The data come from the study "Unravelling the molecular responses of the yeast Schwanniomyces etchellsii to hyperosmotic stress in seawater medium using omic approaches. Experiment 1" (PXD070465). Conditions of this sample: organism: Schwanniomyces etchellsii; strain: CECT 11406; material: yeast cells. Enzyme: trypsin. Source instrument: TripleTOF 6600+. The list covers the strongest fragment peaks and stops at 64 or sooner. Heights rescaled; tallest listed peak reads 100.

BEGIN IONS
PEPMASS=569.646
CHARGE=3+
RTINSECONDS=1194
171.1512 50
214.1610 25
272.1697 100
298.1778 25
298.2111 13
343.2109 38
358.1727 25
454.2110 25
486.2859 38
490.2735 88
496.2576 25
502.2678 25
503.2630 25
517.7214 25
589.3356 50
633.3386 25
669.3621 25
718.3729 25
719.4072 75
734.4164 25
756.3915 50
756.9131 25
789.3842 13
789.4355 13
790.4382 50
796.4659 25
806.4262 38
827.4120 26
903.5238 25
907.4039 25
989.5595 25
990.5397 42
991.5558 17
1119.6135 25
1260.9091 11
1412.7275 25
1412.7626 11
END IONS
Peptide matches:
1) LVHKDPDLAEVFAPR 90%
Modifications: none | Share of listed intensity explained: 28% | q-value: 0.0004
What each peak is: {"y2": 272.1697, "y3": 343.2109, "y4": 490.2735, "y5": 589.3356, "b13^2": 718.3729, "y7": 789.4355, "b9": 989.5595}